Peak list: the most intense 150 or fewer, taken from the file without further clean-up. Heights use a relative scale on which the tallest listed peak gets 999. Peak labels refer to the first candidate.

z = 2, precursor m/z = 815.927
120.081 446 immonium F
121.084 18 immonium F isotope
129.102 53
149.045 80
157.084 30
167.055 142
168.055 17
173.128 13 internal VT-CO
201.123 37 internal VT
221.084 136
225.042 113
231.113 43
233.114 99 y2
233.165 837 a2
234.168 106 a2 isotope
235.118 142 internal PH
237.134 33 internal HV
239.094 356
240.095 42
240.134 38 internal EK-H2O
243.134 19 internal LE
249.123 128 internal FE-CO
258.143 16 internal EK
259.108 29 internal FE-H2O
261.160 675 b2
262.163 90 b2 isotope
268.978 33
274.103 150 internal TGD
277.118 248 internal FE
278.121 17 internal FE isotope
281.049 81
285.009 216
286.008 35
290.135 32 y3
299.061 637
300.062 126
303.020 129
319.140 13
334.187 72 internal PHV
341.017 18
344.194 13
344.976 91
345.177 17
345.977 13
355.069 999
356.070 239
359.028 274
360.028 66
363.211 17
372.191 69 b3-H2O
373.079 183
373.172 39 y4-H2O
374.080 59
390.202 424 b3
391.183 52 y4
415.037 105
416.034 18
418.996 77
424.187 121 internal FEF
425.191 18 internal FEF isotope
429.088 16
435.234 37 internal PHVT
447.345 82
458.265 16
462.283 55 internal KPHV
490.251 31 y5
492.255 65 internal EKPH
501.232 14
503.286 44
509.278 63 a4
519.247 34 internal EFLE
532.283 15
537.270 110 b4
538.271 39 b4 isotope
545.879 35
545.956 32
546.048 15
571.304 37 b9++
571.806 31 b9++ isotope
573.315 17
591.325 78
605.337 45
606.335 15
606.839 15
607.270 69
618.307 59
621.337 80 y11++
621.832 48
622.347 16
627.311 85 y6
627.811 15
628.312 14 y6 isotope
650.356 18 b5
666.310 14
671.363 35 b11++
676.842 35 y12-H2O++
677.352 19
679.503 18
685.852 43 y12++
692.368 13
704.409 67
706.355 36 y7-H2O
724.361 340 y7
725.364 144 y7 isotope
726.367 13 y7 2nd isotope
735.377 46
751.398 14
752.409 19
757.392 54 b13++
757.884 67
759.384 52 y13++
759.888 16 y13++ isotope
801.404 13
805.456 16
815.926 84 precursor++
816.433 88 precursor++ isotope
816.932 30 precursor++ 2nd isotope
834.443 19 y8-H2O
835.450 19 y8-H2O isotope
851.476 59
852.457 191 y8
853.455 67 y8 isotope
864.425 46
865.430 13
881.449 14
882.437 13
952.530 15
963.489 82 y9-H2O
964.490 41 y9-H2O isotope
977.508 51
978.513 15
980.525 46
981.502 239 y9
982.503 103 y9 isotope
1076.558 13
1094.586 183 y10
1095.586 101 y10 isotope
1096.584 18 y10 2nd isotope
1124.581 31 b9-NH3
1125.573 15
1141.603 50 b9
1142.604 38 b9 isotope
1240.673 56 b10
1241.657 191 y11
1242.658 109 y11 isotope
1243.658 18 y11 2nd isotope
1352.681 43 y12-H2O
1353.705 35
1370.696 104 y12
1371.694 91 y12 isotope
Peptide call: LFEFLEKPHVTGDV
Est. probability: 0.99
Modified residues: none
Calculated monoisotopic mass: 1629.8403 Da
Backbone bonds with an ion: 13 of 13
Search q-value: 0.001
Cleavage: one end was not made by the enzyme

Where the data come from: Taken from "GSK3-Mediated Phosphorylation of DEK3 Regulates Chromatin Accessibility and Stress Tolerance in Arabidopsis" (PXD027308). The sample derives from Arabidopsis thaliana. The sample: material: seedling nuclei; time: 10 days old; genotype: DEK3 T313A-GFP (phospho-null); treatment: GFP immunoprecipitation; extract: anti-GFP pull-down of cross-linked nuclear extract. The protease used was trypsin. Spectra were recorded on Q Exactive using HCD fragmentation.